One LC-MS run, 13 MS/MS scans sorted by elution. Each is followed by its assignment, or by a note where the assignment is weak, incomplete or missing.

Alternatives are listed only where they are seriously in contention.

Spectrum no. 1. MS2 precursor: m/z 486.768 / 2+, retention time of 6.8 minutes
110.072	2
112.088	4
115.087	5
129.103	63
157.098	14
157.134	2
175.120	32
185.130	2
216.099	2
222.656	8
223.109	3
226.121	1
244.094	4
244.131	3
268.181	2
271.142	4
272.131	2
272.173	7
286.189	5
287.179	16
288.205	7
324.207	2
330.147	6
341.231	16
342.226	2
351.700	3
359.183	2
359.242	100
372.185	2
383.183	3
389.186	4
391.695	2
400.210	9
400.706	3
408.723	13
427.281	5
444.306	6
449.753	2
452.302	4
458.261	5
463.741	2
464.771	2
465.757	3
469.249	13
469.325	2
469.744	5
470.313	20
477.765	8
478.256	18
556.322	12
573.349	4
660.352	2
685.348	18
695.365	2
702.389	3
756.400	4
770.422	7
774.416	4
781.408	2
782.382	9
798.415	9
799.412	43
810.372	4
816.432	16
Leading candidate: GVNEERLR
Probability correct: 99%
Peak assignments: 112.088 -> Imm-R-NH3; 129.103 -> a2; 157.098 -> b2; 175.120 -> y1; 216.099 -> int. NE-CO; 244.094 -> int. NE; 271.142 -> b3; 287.179 -> y4++; 288.205 -> y2; 351.700 -> y5++; 400.210 -> y6-NH3++; 408.723 -> y6++; 427.281 -> y3-NH3; 444.306 -> y3; 458.261 -> y7++; 477.765 -> prec-H2O++; 478.256 -> prec-NH3++; 556.322 -> y4-NH3; 573.349 -> y4; 702.389 -> y5; 770.422 -> a7; 798.415 -> b7; 799.412 -> y6-NH3; 816.432 -> y6

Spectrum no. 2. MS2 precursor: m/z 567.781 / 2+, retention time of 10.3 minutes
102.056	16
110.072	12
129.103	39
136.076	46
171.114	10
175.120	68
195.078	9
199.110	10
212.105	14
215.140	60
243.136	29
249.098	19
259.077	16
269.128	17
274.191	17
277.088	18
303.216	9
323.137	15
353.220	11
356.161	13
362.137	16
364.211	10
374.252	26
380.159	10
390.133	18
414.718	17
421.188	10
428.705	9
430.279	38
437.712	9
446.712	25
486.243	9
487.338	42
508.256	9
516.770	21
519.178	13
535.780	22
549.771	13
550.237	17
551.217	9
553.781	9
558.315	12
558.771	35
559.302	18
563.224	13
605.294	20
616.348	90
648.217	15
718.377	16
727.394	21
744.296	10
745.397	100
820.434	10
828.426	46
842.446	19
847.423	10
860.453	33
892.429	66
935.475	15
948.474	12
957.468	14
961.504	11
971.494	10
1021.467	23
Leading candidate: LEM(ox)EGEGVVR
Probability correct: 99%
Peak assignments: 102.056 -> Imm-E; 175.120 -> y1; 215.140 -> a2; 243.136 -> b2; 259.077 -> int. EM(ox)-H2O; 274.191 -> y2; 277.088 -> int. EM(ox); 414.718 -> y8-CH4SO++; 430.279 -> y4; 437.712 -> y8-H2O++; 446.712 -> y8++; 535.780 -> prec-CH4SO++; 558.771 -> prec-H2O++; 616.348 -> y6; 744.296 -> b7-H2O; 745.397 -> y7; 828.426 -> y8-CH4SO; 892.429 -> y8; 957.468 -> y9-CH4SO; 1021.467 -> y9
Apparently also in the isolation window: GETELTAEER (2+), giving 605.294 -> y5; 718.377 -> y6; 847.423 -> y7; 948.474 -> y8

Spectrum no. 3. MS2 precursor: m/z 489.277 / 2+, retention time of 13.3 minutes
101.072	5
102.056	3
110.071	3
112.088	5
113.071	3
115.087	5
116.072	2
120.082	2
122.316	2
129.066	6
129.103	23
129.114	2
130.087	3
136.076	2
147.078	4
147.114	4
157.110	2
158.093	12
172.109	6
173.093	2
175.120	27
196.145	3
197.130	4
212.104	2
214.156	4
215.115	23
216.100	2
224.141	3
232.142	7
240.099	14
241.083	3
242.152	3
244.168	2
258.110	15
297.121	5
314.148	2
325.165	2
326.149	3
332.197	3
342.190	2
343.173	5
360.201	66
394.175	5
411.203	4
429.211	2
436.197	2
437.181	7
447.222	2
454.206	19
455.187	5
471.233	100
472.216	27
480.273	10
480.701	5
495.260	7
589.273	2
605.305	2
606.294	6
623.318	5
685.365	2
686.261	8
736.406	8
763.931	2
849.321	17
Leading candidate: QLIQYGQK
Probability correct: 90%
Peak assignments: 101.072 -> a1; 129.103 -> y1-H2O; 130.087 -> y1-NH3; 136.076 -> Imm-Y; 147.114 -> y1; 214.156 -> a2; 224.141 -> b2-H2O; 242.152 -> b2; 332.197 -> y3; 480.273 -> prec-H2O++; 495.260 -> y4; 606.294 -> y5-NH3; 623.318 -> y5; 685.365 -> b6-H2O; 736.406 -> y6

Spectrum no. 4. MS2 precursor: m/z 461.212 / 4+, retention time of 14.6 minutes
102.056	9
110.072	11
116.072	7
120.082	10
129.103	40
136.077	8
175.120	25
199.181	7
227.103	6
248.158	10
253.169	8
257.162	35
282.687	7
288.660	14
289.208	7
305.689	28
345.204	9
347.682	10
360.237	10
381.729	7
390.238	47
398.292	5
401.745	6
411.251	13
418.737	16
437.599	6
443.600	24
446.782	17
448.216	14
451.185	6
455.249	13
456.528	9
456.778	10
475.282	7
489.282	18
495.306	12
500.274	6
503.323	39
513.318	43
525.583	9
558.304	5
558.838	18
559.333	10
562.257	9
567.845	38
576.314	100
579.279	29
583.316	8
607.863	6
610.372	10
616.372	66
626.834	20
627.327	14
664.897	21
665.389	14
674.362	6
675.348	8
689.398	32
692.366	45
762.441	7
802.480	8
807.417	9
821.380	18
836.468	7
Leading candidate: GQEM(ox)EDHYFGSLKER
Probability correct: 90%
Peak assignments: 102.056 -> Imm-E; 110.072 -> Imm-H; 120.082 -> Imm-F; 136.077 -> Imm-Y; 175.120 -> y1; 345.204 -> y6++; 418.737 -> y7++; 500.274 -> y8++; 689.398 -> y6; 836.468 -> y7
Apparently also in the isolation window: KSSFELLSEGRK (3+), giving 360.237 -> y3; 489.282 -> y4; 576.314 -> y5; 579.279 -> b5; 692.366 -> b6; 802.480 -> y7

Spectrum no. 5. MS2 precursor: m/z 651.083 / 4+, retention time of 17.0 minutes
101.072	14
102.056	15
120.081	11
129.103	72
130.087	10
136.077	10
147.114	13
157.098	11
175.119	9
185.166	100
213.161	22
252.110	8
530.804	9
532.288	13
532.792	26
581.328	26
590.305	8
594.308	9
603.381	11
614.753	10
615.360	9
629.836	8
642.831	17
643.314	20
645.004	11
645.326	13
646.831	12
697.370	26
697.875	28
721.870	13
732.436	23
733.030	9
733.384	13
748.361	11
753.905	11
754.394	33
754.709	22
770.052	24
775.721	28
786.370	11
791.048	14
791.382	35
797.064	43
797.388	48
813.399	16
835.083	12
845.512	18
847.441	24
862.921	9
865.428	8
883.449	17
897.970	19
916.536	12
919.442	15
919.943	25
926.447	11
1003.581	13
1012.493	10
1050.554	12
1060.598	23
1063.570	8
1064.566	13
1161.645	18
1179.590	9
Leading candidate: VIQDM(ox)RIYM(ox)EETGSALEEAKKK
Probability correct: 90%
Peak assignments: 101.072 -> Imm-Q; 102.056 -> Imm-E; 129.103 -> y1-H2O; 130.087 -> y1-NH3; 136.077 -> Imm-Y; 147.114 -> y1; 185.166 -> a2; 213.161 -> b2; 530.804 -> y10++; 581.328 -> y11++; 603.381 -> y5; 646.831 -> prec-NH3++++; 732.436 -> y6; 797.064 -> y20+++; 845.512 -> y7; 865.428 -> y15++; 916.536 -> y8; 926.447 -> b16-H2O++; 1003.581 -> y9; 1060.598 -> y10; 1161.645 -> y11

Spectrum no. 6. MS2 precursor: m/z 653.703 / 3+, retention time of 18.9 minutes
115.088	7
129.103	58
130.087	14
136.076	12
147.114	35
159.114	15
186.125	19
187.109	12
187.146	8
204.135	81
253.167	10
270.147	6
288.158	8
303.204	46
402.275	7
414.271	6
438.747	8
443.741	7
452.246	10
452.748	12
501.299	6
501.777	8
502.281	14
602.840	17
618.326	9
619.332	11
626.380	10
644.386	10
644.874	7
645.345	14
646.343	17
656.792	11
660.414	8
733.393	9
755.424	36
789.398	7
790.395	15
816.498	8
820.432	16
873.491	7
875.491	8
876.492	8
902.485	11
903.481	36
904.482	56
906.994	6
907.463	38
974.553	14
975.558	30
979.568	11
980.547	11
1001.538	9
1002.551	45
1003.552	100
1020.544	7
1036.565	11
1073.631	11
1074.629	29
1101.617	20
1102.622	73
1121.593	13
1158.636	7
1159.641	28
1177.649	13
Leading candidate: RLLGWEPQYAGKDGLKK
Probability correct: 90%
Peak assignments: 129.103 -> y1-H2O; 130.087 -> y1-NH3; 136.076 -> Imm-Y; 147.114 -> y1; 253.167 -> b2-NH3; 602.840 -> y11++; 626.380 -> b5; 755.424 -> b6; 816.498 -> y8; 906.994 -> b16++; 979.568 -> y9
Apparently also in the isolation window: SVTLSSTMSPAVK (2+), giving 187.109 -> b2; 288.158 -> b3; 414.271 -> y4; 733.393 -> y7; 820.432 -> y8; 907.463 -> y9; 1020.544 -> y10; 1121.593 -> y11

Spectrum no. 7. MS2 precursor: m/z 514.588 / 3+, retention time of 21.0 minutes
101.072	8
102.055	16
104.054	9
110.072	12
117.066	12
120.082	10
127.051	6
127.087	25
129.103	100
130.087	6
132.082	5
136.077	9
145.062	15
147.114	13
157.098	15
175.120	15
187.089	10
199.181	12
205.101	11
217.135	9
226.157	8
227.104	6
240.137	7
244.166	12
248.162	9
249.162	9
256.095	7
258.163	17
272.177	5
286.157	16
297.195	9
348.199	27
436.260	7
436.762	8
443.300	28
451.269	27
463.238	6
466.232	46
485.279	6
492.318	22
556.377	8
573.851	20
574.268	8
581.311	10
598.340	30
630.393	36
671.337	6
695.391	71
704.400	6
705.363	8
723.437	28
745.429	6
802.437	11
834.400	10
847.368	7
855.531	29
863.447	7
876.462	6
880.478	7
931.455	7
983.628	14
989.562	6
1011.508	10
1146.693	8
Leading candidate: GSEEKMGQPFYLR
Probability correct: 99%
Peak assignments: 101.072 -> Imm-Q; 102.055 -> Imm-E; 104.054 -> Imm-M; 117.066 -> a2; 120.082 -> Imm-F; 127.051 -> b2-H2O; 136.077 -> Imm-Y; 145.062 -> b2; 175.120 -> y1; 256.095 -> b3-H2O; 348.199 -> y5++; 451.269 -> y3; 581.311 -> y4-NH3; 598.340 -> y4; 695.391 -> y5; 847.368 -> b8; 863.447 -> y7-NH3; 880.478 -> y7; 1011.508 -> y8

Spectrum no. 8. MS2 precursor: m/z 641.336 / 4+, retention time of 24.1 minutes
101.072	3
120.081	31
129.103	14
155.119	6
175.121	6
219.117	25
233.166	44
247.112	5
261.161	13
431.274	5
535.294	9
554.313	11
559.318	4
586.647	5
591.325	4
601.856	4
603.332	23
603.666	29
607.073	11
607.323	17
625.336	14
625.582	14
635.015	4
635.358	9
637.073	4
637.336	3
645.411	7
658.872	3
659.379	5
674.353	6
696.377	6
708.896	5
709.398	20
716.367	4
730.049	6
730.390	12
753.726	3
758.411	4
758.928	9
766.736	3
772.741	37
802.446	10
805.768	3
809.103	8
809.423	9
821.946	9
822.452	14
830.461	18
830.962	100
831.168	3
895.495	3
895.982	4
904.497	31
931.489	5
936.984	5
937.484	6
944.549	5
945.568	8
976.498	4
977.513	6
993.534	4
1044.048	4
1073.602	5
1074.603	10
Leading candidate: M(ox)VGATTLDEYRKHIEKDAALER
Probability correct: 99%
Peak assignments: 175.121 -> y1; 219.117 -> a2; 247.112 -> b2; 559.318 -> y5; 586.647 -> y14+++; 591.325 -> y10++; 625.336 -> prec-CH4SO++++; 625.582 -> prec-CH4SO++++ isotope; 637.073 -> prec-NH3++++; 674.353 -> y6; 696.377 -> y17+++; 730.049 -> y18+++; 730.390 -> y18+++ isotope; 753.726 -> b20+++; 772.741 -> y20+++; 802.446 -> y7; 805.768 -> y21+++; 931.489 -> y8; 936.984 -> y15++; 937.484 -> y15++ isotope; 993.534 -> y16++; 1044.048 -> y17++

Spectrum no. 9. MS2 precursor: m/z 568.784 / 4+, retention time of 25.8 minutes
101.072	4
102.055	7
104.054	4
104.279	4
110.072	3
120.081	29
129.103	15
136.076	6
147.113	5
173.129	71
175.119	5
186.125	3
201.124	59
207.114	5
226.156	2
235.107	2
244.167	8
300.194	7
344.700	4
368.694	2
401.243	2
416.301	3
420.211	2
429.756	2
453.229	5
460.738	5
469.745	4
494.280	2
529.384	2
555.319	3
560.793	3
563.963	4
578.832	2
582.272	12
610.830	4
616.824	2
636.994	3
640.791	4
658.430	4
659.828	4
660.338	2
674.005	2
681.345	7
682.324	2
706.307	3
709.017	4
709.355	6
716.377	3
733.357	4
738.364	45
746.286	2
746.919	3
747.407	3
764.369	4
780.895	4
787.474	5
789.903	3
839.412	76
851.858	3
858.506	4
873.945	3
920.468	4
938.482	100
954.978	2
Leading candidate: FSEYGKEISDEEAEELLKR
Probability correct: 90%
Peak assignments: 102.055 -> Imm-E; 120.081 -> Imm-F; 136.076 -> Imm-Y; 175.119 -> y1; 207.114 -> a2; 235.107 -> b2; 416.301 -> y3; 429.756 -> y7++; 494.280 -> y8++; 529.384 -> y4; 636.994 -> y16+++; 658.430 -> y5; 659.828 -> y11++; 709.017 -> y18+++; 709.355 -> y18+++ isotope; 716.377 -> y12++; 780.895 -> y13++; 787.474 -> y6; 858.506 -> y7; 954.978 -> y16++

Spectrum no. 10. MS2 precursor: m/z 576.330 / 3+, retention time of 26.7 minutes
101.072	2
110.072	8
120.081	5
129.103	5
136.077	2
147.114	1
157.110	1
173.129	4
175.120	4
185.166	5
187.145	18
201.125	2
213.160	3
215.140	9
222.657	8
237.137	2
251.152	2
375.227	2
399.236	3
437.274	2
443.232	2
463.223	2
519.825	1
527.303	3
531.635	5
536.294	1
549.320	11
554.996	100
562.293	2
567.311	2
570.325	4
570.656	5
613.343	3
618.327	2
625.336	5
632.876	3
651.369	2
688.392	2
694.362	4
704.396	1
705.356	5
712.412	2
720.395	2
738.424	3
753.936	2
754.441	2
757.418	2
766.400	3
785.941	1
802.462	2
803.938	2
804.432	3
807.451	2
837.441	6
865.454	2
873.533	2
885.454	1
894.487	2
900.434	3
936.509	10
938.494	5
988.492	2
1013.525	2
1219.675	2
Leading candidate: RLEPELM(ox)LVADRLR
Probability correct: 90%
Peak assignments: 157.110 -> y1-H2O; 175.120 -> y1; 222.657 -> y3++; 399.236 -> b3; 443.232 -> b7++; 554.996 -> prec-CH4SO+++; 570.325 -> prec-H2O+++; 570.656 -> prec-NH3+++; 613.343 -> y5-NH3; 625.336 -> b5; 712.412 -> y6-NH3; 720.395 -> b12++; 738.424 -> b6; 753.936 -> y13-CH4SO++; 754.441 -> y13-CH4SO++ isotope; 785.941 -> y13++; 885.454 -> b7; 1219.675 -> b11-CH4SO

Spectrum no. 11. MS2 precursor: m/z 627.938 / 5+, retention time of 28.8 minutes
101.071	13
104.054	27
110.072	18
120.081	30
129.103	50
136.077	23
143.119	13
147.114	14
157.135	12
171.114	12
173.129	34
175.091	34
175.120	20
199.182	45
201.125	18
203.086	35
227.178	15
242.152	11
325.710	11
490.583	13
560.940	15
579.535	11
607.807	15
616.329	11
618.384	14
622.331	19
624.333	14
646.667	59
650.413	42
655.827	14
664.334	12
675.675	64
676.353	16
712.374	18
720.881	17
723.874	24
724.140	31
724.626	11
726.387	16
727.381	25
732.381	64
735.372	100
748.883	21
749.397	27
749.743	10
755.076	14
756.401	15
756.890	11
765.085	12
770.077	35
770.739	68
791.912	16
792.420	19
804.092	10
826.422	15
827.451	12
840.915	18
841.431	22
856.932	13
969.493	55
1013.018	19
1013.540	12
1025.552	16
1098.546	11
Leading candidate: LIQGGETKEYLAHLIPEGGYNAMPKLHR
Probability correct: 90%
Peak assignments: 101.071 -> Imm-Q; 104.054 -> Imm-M; 110.072 -> Imm-H; 136.077 -> Imm-Y; 175.120 -> y1; 199.182 -> a2; 227.178 -> b2; 325.710 -> y5++; 490.583 -> y13+++; 622.331 -> y11++; 624.333 -> prec-H2O^5; 650.413 -> y5; 712.374 -> b13-NH3++; 720.881 -> b13++; 727.381 -> y19+++; 735.372 -> y13++; 791.912 -> y14++; 792.420 -> y14++ isotope

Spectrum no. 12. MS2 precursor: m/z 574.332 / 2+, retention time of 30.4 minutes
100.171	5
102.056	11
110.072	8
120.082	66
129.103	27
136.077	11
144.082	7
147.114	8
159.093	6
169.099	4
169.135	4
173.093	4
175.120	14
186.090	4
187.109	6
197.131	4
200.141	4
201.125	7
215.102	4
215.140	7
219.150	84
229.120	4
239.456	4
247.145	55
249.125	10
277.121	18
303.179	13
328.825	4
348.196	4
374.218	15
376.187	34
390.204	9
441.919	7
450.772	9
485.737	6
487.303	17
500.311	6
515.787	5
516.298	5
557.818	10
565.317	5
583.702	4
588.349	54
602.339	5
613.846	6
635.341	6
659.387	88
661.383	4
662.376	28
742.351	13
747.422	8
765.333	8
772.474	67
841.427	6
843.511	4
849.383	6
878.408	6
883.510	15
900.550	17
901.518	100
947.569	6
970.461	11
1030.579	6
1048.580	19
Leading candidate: VFELATLAGAR
Probability correct: 99%
Peak assignments: 102.056 -> Imm-E; 120.082 -> Imm-F; 173.093 -> int. AT; 175.120 -> y1; 197.131 -> int. TL-H2O; 215.140 -> int. TL; 219.150 -> a2; 247.145 -> b2; 249.125 -> int. FE-CO; 277.121 -> int. FE; 303.179 -> y3; 348.196 -> a3; 374.218 -> y4; 376.187 -> b3; 390.204 -> int. FEL; 487.303 -> y5; 515.787 -> y10-H2O++; 588.349 -> y6; 659.387 -> y7; 772.474 -> y8; 883.510 -> y9-H2O; 901.518 -> y9; 1030.579 -> y10-H2O; 1048.580 -> y10

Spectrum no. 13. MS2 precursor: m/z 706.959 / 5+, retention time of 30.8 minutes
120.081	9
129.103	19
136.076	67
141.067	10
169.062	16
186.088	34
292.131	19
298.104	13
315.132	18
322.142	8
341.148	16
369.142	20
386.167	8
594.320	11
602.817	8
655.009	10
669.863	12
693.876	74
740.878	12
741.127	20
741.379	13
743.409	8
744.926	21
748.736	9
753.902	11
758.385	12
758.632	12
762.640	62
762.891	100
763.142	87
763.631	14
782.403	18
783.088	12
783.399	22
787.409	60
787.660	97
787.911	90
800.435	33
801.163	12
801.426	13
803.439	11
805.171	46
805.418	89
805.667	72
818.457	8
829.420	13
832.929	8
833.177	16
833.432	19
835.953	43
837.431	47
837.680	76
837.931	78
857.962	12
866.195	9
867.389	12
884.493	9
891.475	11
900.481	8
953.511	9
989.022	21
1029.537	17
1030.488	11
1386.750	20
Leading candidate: MGHPESEVYLSGPAVAAASAVRGEISHPREVVGNG
Probability correct: 60%
Peak assignments: 136.076 -> Imm-Y; 748.736 -> y23+++; 753.902 -> y14++; 803.439 -> y15++; 867.389 -> b8; 953.511 -> y19++; 989.022 -> y20++

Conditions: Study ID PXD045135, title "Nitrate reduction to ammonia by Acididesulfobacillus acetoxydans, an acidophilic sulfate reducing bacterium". The sample was taken from Acididesulfobacillus acetoxydans. Conditions of this sample: strain: DSM 29876; material: cells; medium: anoxic basal medium with glycerol and yeast extract; time: mid-exponential phase; treatment: sulfate as electron acceptor (20 mM sulfate). Proteolytic enzyme: trypsin. Recorded with HCD fragmentation (instrument: Orbitrap Exploris 480).